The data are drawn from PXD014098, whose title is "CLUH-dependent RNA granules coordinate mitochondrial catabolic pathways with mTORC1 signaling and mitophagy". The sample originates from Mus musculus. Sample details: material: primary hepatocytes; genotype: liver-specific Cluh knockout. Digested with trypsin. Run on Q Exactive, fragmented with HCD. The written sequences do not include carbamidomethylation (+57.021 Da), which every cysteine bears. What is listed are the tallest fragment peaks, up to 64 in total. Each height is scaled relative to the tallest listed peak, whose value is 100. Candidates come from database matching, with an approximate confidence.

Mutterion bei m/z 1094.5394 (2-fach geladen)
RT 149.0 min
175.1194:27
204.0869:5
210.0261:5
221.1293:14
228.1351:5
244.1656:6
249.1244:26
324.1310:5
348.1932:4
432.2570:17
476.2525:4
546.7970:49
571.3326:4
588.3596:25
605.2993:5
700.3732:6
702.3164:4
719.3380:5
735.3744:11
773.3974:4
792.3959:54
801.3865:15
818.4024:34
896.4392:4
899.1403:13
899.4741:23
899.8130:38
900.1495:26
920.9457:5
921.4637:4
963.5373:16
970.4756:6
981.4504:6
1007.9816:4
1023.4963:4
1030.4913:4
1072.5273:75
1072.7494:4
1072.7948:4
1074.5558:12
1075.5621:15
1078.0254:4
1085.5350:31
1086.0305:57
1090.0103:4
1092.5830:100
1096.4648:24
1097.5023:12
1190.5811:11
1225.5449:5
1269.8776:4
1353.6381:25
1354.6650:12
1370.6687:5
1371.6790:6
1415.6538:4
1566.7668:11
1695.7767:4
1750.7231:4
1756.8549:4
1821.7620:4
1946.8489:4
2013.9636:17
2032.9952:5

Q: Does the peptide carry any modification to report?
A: No.

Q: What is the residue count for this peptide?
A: 18 residues long.

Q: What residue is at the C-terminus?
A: It is arginine (R).

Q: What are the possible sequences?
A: TFVQENVYDEFVERSVAR, probability 99%

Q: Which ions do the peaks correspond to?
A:
1092.5830 → y9
1086.0305 → prec-NH3²⁺
792.3959 → y13²⁺
546.7970 → y9²⁺
818.4024 → b7
1085.5350 → prec-H2O²⁺
175.1194 → y1
249.1244 → b2
1353.6381 → y11-NH3
588.3596 → y5
432.2570 → y4
2013.9636 → b17
963.5373 → y8
801.3865 → b7-NH3
1075.5621 → y9-NH3
221.1293 → a2
1190.5811 → y10-NH3
1566.7668 → y13-NH3
735.3744 → y12²⁺
1371.6790 → y11 isotope
970.4756 → y16²⁺
700.3732 → y6-NH3
920.9457 → y15²⁺
1370.6687 → y11
719.3380 → b6
605.2993 → b5
1225.5449 → b10
228.1351 → int VQ
571.3326 → y5-NH3
348.1932 → b3
476.2525 → b4
702.3164 → b6-NH3

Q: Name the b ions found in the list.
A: b2, b3, b4, b5, b6, b7, b10 and b17.

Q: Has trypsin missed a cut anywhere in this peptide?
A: The chain stayed uncut after R14, which makes 1.